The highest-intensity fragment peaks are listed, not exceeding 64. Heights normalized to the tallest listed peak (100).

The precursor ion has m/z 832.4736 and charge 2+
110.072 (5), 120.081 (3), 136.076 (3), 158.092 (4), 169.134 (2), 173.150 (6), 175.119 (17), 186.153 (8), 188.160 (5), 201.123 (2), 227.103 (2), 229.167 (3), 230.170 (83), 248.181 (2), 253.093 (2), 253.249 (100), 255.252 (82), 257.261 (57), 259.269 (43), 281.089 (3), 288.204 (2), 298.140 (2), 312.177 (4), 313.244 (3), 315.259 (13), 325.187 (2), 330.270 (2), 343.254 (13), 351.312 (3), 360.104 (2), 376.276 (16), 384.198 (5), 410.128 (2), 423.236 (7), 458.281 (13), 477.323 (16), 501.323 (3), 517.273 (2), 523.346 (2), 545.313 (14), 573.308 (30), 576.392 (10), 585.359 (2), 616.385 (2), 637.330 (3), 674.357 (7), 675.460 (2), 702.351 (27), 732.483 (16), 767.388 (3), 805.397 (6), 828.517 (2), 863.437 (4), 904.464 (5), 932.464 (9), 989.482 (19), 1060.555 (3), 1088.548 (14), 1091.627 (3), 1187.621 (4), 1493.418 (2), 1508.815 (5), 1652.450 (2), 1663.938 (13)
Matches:
  [+229.1629]-LDDEMVGVVTK[+229.1629], probability 99%
Mods: a TMT 6/10/11-plex tag on the N-terminus and a TMT 6/10/11-plex tag on K11 | Calculated monoisotopic mass: 1662.9268 Da | Error: +3.5 ppm | Cleavages seen: 9 of 10 | Species: Pisum sativum | Measured neutral mass: 1662.933 Da | Order taken from the database: M5-V6
Fragment ions: 376.276 y1; 477.323 y2; 576.392 y3; 675.460 y4; 732.483 y5; 1091.627 y8; 343.254 b1; 458.281 b2; 573.308 b3; 702.351 b4; 932.464 b6; 989.482 b7; 1088.548 b8; 1187.621 b9; 315.259 a1; 545.313 a3; 674.357 a4; 904.464 a6; 1060.555 a8; 1663.938 parent; 360.104 internal DDE; 230.170 whole tag

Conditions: Sample source (organism): Lathyrus oleraceus subsp. oleraceus. The sample: material: seed protein isolate. Digestion was done with trypsin. The instrument in this experiment was Q Exactive.